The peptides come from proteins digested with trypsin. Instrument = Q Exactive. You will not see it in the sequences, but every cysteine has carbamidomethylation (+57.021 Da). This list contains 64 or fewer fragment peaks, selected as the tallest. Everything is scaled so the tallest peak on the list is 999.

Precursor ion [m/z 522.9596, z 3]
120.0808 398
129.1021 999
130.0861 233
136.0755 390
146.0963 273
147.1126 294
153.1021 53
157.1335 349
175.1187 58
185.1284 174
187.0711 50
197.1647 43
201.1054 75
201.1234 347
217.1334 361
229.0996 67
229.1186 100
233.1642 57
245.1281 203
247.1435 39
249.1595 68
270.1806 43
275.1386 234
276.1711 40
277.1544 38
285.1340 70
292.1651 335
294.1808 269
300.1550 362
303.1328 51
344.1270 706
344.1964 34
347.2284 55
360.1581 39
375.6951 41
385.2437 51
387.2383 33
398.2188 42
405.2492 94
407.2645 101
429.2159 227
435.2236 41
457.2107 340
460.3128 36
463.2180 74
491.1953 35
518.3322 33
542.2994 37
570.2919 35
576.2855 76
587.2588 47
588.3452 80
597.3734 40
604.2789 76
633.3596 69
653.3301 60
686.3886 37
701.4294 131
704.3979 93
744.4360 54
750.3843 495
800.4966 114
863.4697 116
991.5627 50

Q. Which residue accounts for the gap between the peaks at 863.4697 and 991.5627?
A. For a gap of 128.0930, the match is lysine (K), with residue mass 128.0950.

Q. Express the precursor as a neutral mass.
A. 1565.857 Da, obtained as 3 × (m/z − 1.00728).

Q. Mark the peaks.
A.
mz,ion
147.1126,y1
294.1808,y2
407.2645,y3
653.3301,y5
750.3843,y6
375.6951,y6²⁺
863.4697,y7
991.5627,y8
185.1284,b2
300.1550,b3
704.3979,b6
129.1021,y1-H2O
130.0861,y1-NH3
276.1711,y2-H2O
277.1544,y2-NH3
686.3886,b6-H2O
157.1335,a2
344.1270,int PMD
360.1581,int MDI
405.2492,int IYK
457.2107,int IPMD
463.2180,int ADIY
518.3322,int IYKI
604.2789,int PMDIF
120.0808,imm. F
136.0755,imm. Y

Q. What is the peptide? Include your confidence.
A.
#1 IADIYKIPMDIFK [0.99]

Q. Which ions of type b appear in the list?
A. b2, b3 and b6.

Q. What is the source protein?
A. Bifunctional 2-aminoethylphosphonate cytidylyltransferase/aminotransferase (pntC, Q73MU2), residues 347 to 359.